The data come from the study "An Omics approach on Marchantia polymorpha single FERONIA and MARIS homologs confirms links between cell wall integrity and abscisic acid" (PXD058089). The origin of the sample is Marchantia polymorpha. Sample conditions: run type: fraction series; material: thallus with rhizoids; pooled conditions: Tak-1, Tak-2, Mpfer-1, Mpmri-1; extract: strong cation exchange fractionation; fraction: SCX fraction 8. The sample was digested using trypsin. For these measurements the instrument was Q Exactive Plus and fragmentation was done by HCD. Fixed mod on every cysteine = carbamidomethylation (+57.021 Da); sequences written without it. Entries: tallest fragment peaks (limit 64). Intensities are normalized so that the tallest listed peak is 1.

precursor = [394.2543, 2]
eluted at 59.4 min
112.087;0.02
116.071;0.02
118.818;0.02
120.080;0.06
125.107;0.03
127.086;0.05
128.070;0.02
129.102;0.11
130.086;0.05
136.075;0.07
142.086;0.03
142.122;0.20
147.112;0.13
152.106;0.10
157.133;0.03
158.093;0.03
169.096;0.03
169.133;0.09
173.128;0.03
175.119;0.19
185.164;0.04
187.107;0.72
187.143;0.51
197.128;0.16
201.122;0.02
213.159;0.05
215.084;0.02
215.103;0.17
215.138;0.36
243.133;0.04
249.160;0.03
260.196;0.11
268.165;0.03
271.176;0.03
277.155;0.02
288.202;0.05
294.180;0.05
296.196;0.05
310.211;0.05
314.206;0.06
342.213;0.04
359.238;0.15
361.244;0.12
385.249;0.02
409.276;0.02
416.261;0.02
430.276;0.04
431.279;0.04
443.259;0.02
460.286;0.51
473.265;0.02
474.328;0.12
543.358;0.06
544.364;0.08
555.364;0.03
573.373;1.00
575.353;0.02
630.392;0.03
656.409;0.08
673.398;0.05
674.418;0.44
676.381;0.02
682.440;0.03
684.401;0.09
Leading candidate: LTLTALR
Probability correct: 0.85
Next best: ITLTALR (confidence 0.10)
The sequence fits with Ile and with Leu.
Elemental formula: C35H66N10O10
Calculated mass: 786.4963 Da
Mass error: -2.9 ppm
Intensity explained: 53%
Bonds covered: 6 of 6
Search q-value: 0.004
Neutral mass: 786.494 Da
Explained peaks for the first candidate:
112.087;0.02 "imm R-NH3"
116.071;0.02 "?"
118.818;0.02 "?"
120.080;0.06 "?"
125.107;0.03 "?"
127.086;0.05 "?"
128.070;0.02 "?"
129.102;0.11 "?"
130.086;0.05 "?"
136.075;0.07 "?"
142.086;0.03 "?"
142.122;0.20 "?"
147.112;0.13 "?"
152.106;0.10 "?"
157.133;0.03 "?"
158.093;0.03 "y1-NH3"
169.096;0.03 "?"
169.133;0.09 "?"
173.128;0.03 "?"
175.119;0.19 "y1"
185.164;0.04 "?"
187.107;0.72 "?"
187.143;0.51 "a2"
197.128;0.16 "b2-H2O"
201.122;0.02 "?"
213.159;0.05 "?"
215.084;0.02 "?"
215.103;0.17 "?"
215.138;0.36 "b2"
243.133;0.04 "?"
249.160;0.03 "?"
260.196;0.11 "?"
268.165;0.03 "?"
271.176;0.03 "y2-NH3"
277.155;0.02 "?"
288.202;0.05 "y2"
294.180;0.05 "?"
296.196;0.05 "?"
310.211;0.05 "b3-H2O"
314.206;0.06 "?"
342.213;0.04 "y3-NH3"
359.238;0.15 "y3"
361.244;0.12 "?"
385.249;0.02 "p-H2O 2+"
409.276;0.02 "?"
416.261;0.02 "?"
430.276;0.04 "?"
431.279;0.04 "?"
443.259;0.02 "y4-NH3"
460.286;0.51 "y4"
473.265;0.02 "?"
474.328;0.12 "?"
543.358;0.06 "?"
544.364;0.08 "?"
555.364;0.03 "y5-H2O"
573.373;1.00 "y5"
575.353;0.02 "?"
630.392;0.03 "?"
656.409;0.08 "y6-H2O"
673.398;0.05 "?"
674.418;0.44 "y6"
676.381;0.02 "?"
682.440;0.03 "?"
684.401;0.09 "?"